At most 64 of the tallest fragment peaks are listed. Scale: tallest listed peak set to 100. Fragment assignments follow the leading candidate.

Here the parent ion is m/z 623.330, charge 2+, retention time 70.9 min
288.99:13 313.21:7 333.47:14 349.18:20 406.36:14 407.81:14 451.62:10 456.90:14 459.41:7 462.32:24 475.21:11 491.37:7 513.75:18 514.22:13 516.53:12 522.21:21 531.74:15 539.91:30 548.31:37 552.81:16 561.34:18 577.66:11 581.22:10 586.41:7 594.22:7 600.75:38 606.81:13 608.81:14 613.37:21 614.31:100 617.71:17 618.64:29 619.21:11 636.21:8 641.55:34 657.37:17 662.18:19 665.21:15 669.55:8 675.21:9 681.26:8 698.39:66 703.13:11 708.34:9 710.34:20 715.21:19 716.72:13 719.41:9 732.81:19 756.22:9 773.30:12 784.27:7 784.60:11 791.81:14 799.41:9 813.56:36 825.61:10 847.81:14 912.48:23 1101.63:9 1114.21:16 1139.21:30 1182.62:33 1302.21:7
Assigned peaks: y3 349.18 | y8(2+) 456.90 | y4 462.32 | b5 548.31 | y5 561.34 | precursor-H2O(2+) 614.31 | a6 657.37 | y6 698.39 | b7 784.27 | y7 813.56 | y8 912.48
Ranking:
* YGLVDHVISSR [high]
PTMs: none | Elemental formula: C55H88N16O17 | Monoisotopic mass: 1244.6513 Da | Intensity explained: 32% | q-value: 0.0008 | Protein: ATP-dependent Clp protease proteolytic subunit (clpP, A0A975BM90) | Protein's organism: Desulfonema magnum | Precursor neutral mass: 1244.645 Da

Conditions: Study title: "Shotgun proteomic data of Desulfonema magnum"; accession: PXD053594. This sample is of Desulfonema magnum str. Montpellier origin. Sample conditions: material: cells; medium: benzoate; extract: whole-cell lysate, in-solution tryptic digest (shotgun). Digest: trypsin. For these measurements the instrument was Bruker Daltonics amaZon series. MS2 resolution: low (0.5 m/z tolerance).